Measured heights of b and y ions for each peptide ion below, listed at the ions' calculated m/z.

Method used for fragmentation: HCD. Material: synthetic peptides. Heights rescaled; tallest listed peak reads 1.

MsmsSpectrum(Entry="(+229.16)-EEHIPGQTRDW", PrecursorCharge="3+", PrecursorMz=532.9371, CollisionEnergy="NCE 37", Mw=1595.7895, mass=[625.314, 859.406, 488.255, 762.353, 313.161, 430.206, 359.213, 705.331, 738.398, 577.273, 476.225, 972.490], ab=[1.00, 0.95, 0.68, 0.41, 0.24, 0.13, 0.09, 0.08, 0.08, 0.07, 0.01, 0.01], label=["b(3)", "y(7)", "b(2)", "y(6)", "b(3)^2+", "y(7)^2+", "b(1)", "y(5)", "b(4)", "y(4)", "y(3)", "y(8)"])

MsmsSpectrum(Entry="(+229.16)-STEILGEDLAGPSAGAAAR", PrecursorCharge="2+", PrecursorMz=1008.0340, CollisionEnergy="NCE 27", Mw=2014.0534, mass=[941.516, 1074.552, 660.377, 773.461, 547.292, 757.395, 1242.607, 175.119, 959.525, 828.432, 1056.543, 1258.673, 317.202, 700.374, 1355.691, 1187.636, 418.250, 445.252, 830.482, 1315.694, 1468.775, 516.289, 246.156, 1185.586, 388.230, 1698.866, 1597.818], ab=[1.00, 0.74, 0.60, 0.60, 0.54, 0.44, 0.41, 0.33, 0.30, 0.26, 0.26, 0.25, 0.24, 0.22, 0.21, 0.18, 0.14, 0.14, 0.13, 0.11, 0.11, 0.09, 0.07, 0.07, 0.05, 0.04, 0.03], label=["y(11)", "b(8)", "b(4)", "b(5)", "b(3)", "y(9)", "y(14)", "y(1)", "b(7)", "y(10)", "y(12)", "b(10)", "b(1)", "y(8)", "y(15)", "b(9)", "b(2)", "y(5)", "b(6)", "b(11)", "y(16)", "y(6)", "y(2)", "y(13)", "y(4)", "y(18)", "y(17)"])

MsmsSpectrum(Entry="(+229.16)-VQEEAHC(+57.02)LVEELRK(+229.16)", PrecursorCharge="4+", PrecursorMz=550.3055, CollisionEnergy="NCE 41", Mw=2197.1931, mass=[638.368, 715.382, 558.353, 786.419, 323.234, 586.340, 457.297, 329.239, 376.276, 501.811, 542.258, 462.243, 706.898, 471.601, 387.755, 598.800, 742.416, 452.277, 903.546, 923.478, 1002.615, 645.461, 648.334, 806.938, 1275.729, 266.692, 495.280, 712.856, 774.503, 871.459, 1115.699, 777.377], ab=[1.00, 0.76, 0.62, 0.57, 0.51, 0.48, 0.32, 0.26, 0.25, 0.23, 0.21, 0.19, 0.18, 0.15, 0.12, 0.08, 0.08, 0.07, 0.04, 0.04, 0.04, 0.03, 0.03, 0.03, 0.03, 0.02, 0.02, 0.02, 0.02, 0.02, 0.02, 0.01], label=["y(8)^2+", "b(4)", "y(7)^2+", "b(5)", "y(3)^2+", "b(3)", "b(2)", "b(1)", "y(1)", "y(6)^2+", "b(7)^2+", "b(6)^2+", "y(9)^2+", "y(9)^3+", "y(4)^2+", "b(8)^2+", "y(10)^2+", "y(5)^2+", "y(5)", "b(6)", "y(6)", "y(3)", "b(9)^2+", "y(11)^2+", "y(8)", "y(2)^2+", "y(10)^3+", "b(10)^2+", "y(4)", "y(12)^2+", "y(7)", "b(11)^2+"])

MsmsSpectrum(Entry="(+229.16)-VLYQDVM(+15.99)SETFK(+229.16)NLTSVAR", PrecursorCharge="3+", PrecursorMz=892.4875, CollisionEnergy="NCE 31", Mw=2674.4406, mass=[329.239, 848.472, 442.323, 175.119, 605.386, 683.406, 632.882, 747.927, 733.445, 760.431, 791.444, 432.257, 533.304, 646.388, 246.156, 345.224, 559.348, 173.116], ab=[1.00, 0.72, 0.68, 0.49, 0.36, 0.22, 0.19, 0.18, 0.17, 0.16, 0.16, 0.12, 0.11, 0.09, 0.07, 0.06, 0.06, 0.01], label=["b(1)", "b(5)", "b(2)", "y(1)", "b(3)", "y(10)^2+", "y(9)^2+", "y(11)^2+", "b(4)", "y(7)", "y(12)^2+", "y(4)", "y(5)", "y(6)", "y(2)", "y(3)", "y(8)^2+", "y(3)^2+"])

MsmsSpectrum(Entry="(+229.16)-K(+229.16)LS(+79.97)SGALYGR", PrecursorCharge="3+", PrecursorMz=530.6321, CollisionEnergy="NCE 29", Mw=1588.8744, mass=[723.378, 350.760, 175.119, 598.346, 541.804, 294.218, 508.288, 636.346, 708.389, 506.286, 434.259, 579.325, 395.204, 679.878, 232.140, 587.428], ab=[1.00, 0.93, 0.89, 0.70, 0.61, 0.58, 0.43, 0.33, 0.26, 0.21, 0.20, 0.20, 0.17, 0.16, 0.10, 0.10], label=["y(7)", "b(2)^2+", "y(1)", "b(7)^2+", "b(6)^2+", "b(1)^2+", "y(4)", "y(6)", "b(9)^2+", "b(5)^2+", "b(3)^2+", "y(5)", "y(3)", "b(8)^2+", "y(2)", "b(1)"])